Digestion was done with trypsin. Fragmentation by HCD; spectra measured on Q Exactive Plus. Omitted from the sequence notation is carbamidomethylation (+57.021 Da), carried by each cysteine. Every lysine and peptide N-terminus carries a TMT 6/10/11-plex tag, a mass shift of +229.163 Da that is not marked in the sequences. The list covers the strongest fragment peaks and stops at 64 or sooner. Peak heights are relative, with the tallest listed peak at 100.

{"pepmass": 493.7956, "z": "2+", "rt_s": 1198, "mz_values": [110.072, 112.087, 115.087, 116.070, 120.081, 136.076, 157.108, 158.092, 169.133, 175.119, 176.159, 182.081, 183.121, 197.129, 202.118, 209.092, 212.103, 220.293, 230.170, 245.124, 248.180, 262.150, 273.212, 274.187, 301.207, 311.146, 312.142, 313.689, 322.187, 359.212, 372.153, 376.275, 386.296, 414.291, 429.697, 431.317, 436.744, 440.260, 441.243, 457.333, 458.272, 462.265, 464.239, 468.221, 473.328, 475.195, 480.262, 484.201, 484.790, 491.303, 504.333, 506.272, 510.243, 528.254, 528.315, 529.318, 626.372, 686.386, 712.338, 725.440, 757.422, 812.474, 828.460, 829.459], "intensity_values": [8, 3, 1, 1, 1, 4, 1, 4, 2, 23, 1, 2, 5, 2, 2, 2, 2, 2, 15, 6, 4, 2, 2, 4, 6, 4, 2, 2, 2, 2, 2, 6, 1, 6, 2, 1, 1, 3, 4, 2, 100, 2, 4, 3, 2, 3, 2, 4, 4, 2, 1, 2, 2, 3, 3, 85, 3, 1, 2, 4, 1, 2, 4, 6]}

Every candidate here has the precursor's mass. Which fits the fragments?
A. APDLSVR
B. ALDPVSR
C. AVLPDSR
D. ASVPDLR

B - ALDPVSR. The number of matched b and y ions is 6 for A, 10 for B, 6 for C and 4 for D.

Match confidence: 99%
Marked peaks: 112.087 (imm. R-NH3) | 157.108 (y1-H2O) | 158.092 (y1-NH3) | 169.133 (int PV-CO) | 175.119 (y1) | 197.129 (int PV) | 230.170 (tag ion) | 245.124 (y2-NH3) | 262.150 (y2) | 273.212 (a1) | 301.207 (b1) | 386.296 (a2) | 414.291 (b2) | 440.260 (y4-H2O) | 441.243 (y4-NH3) | 458.272 (y4) | 484.790 (precursor-H2O++) | 529.318 (b3) | 626.372 (b4) | 686.386 (y6) | 725.440 (b5) | 812.474 (b6)